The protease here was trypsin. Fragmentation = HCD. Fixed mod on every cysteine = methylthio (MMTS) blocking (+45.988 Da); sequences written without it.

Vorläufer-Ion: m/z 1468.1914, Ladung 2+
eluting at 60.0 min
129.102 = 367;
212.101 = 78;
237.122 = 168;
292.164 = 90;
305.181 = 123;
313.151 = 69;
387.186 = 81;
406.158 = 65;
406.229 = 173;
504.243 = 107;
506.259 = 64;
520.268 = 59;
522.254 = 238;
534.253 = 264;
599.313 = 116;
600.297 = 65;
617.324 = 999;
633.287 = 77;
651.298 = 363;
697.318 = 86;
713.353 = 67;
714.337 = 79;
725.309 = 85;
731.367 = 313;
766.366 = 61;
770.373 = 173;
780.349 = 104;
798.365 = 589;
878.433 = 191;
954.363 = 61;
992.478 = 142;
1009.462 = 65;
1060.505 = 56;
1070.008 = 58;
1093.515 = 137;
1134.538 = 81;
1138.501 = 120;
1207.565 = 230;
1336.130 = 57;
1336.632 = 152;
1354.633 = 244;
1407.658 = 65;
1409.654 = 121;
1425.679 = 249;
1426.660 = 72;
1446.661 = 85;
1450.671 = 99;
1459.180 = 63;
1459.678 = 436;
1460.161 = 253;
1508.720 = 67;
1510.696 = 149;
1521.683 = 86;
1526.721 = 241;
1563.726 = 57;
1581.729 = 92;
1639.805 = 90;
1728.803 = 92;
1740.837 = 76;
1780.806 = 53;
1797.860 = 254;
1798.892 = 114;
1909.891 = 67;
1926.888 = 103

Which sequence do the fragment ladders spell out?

With a charge of 2+, the precursor at m/z 1468.1914 amounts to 2934.368 Da as a neutral molecule.

y ladder (C-terminus first), start = water + proton (19.018):
y ion 305.181: +286.163 = a stretch that the mass alone does not identify
y ion 406.229: +101.048 = T
y ion 520.268: +114.039 = N
y ion 617.324: +97.056 = P
y ion 731.367: +114.043 = N
y ion 878.433: +147.066 = F
y ion 992.478: +114.045 = N
y ion 1093.515: +101.037 = T
y ion 1207.565: +114.050 = N
y ion 1354.633: +147.068 = F
y ion 1425.679: +71.046 = A
y ion 1526.721: +101.042 = T
y ion 1639.805: +113.084 = L/I
y ion 1740.837: +101.032 = T
y ion 1797.860: +57.023 = G
y ion 1926.888: +129.028 = E
Last y ion to MH+: 1008.49 = a stretch that the mass alone does not identify

b series from the N-terminal end, starting value H+ (1.007):
b ion 522.254: +521.247 = a stretch that the mass alone does not identify
b ion 651.298: +129.044 = E
b ion 798.365: +147.067 = F
b ion 1009.462: +211.097 = a gap that could be N + P
b ion 1138.501: +129.039 = E
b ion 1409.654: +271.153 = a stretch that the mass alone does not identify
b ion 1510.696: +101.042 = T
b ion 1581.729: +71.033 = A
b ion 1728.803: +147.074 = F

Together the steps give [521.247 Da]EF[211.097 Da]EGTLTAFNTNFNPNT[286.163 Da], with each open stretch written as its mass. Mass does not tell L from I, so L stands for either.

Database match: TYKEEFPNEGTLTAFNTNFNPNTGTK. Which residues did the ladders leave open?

The gap of 521.247 is TYKE, calculated 521.249.
The gap of 211.097 is PN, calculated 211.096.
The gap of 286.163 is GTK, calculated 286.164.
The peptide's calculated mass is 2934.367 Da.

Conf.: very strong
What each peak is: 617.324 (y6) | 798.365 (b6) | 1459.678 (parent-NH3(2+)) | 129.102 (y1-H2O) | 651.298 (b5) | 731.367 (y7) | 534.253 (int KEEF) | 1797.860 (y17) | 1425.679 (y13) | 1354.633 (y12) | 1526.721 (y14) | 522.254 (b4) | 1207.565 (y11) | 878.433 (y8) | 406.229 (y4) | 770.373 (a6) | 237.122 (a2) | 1336.632 (y12-H2O) | 1510.696 (b13) | 992.478 (y9) | 1093.515 (y10) | 305.181 (y3) | 1409.654 (b12) | 1138.501 (b9) | 599.313 (y6-H2O) | 504.243 (b4-H2O) | 780.349 (b6-H2O) | 1926.888 (y18) | 1728.803 (b15) | 1581.729 (b14) | 292.164 (int YK) | 1639.805 (y15) | 1134.538 (y21-NH3(2+)) | 387.186 (int KEE) | 714.337 (y7-NH3) | 212.101 (int PN) | 633.287 (b5-H2O) | 1740.837 (y16) | 313.151 (int PNT) | 1508.720 (y14-H2O) | 1909.891 (y18-NH3) | 1009.462 (b8) | 1407.658 (y13-H2O) | 600.297 (y6-NH3) | 406.158 (int EEF) | 1459.180 (parent-H2O(2+)) | 520.268 (y5) | 1563.726 (b14-H2O) | 1336.130 (y24(2+)) | 1060.505 (y20-H2O(2+))